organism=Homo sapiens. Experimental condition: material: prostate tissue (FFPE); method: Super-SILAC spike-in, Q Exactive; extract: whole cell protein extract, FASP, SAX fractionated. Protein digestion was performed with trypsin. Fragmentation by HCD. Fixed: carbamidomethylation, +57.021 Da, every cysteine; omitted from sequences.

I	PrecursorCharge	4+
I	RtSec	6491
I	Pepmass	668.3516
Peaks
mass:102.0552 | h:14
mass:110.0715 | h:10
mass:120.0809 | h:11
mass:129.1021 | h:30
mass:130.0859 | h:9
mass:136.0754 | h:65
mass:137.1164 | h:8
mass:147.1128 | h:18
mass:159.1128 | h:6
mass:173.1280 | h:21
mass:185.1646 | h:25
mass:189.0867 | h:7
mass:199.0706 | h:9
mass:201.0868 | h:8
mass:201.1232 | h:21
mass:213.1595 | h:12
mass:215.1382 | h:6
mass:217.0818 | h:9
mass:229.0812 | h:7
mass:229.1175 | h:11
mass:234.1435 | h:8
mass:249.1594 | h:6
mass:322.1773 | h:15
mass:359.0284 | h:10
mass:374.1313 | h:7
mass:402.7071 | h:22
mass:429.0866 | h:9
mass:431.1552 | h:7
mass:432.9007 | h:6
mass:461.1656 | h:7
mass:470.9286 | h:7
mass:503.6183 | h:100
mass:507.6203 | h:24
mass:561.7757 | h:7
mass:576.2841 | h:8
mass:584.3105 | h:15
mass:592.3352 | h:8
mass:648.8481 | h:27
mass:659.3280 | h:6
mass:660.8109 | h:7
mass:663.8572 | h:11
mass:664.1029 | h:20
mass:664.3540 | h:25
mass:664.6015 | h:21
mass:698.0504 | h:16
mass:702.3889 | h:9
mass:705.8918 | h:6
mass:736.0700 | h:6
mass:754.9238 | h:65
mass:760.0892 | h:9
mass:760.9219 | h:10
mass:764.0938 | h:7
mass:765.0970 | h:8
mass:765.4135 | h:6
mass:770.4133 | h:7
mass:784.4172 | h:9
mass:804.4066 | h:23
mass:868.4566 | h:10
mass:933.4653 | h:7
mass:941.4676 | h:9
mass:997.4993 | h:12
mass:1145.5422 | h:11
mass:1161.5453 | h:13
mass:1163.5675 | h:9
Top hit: (+43.01)-ESYSVYVYKVLKQVHPDTGISSK - 85%
Modified residues: carbamylation on the N-terminus
Chemical formula: C121H188N30O38
Calculated monoisotopic mass: 2669.3701 Da
Precursor error: +2.7 ppm
Explained intensity: 56%
Interpreted peaks: 503.6183 y14+++, 754.9238 y14++, 136.0754 imm. Y, 129.1021 y1-H2O, 648.8481 y12++, 185.1646 internal VL-CO, 804.4066 y8, 402.7071 y8++, 173.1280 internal IS-CO, 201.1232 internal IS, 147.1128 y1, 102.0552 imm. E, 213.1595 internal VL, 110.0715 imm. H, 130.0859 y1-NH3, 217.0818 internal DT, 941.4676 y9, 199.0706 internal DT-H2O, 592.3352 y6, 234.1435 y2, 576.2841 y11-NH3++, 189.0867 internal DT-CO, 432.9007 y12+++